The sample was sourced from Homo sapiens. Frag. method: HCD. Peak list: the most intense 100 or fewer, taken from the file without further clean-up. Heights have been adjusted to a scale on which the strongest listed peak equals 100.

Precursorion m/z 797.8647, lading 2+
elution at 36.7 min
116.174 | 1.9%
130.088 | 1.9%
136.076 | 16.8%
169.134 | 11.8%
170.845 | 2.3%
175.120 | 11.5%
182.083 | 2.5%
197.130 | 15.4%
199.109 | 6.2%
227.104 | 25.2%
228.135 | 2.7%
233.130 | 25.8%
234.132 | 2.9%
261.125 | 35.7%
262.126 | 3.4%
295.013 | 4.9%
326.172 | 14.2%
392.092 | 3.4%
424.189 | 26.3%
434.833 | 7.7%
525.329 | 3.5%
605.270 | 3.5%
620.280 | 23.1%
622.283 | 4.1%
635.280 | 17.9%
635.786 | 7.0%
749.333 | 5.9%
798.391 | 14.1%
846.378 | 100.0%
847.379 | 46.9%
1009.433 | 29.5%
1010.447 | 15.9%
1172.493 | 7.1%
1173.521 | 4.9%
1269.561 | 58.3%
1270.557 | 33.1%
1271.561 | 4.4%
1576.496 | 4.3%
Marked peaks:
y1+: 175.120
y5+: 620.280
y6+: 749.333
y7+: 846.378
y8+: 1009.433
y9+: 1172.493
y10+: 1269.561
y10++: 635.280
b2+: 197.130
b3+: 326.172
a2+: 169.134
int PE-CO: 199.109
int PE: 227.104
int PY-CO: 233.130
int PY: 261.125
int PYY: 424.189
Y immonium: 136.076
int PY-CO 13C: 234.132
int PY 13C: 262.126
y10++ 13C: 635.786
y7+ 13C: 847.379
y10+ 13C: 1270.557
y10+ 13C2: 1271.561
Assignment: VPEPYYPESGWDR
ID confidence: 0.99
Formula: C74H99N17O23 | Error: +3.1 ppm | Intensity explained: 87% | Protein match: Complex I assembly factor TIMMDC1, mitochondrial (TIMMDC1, Q9NPL8) | Position in protein: 45-57 | Precursor neutral mass: 1593.715 Da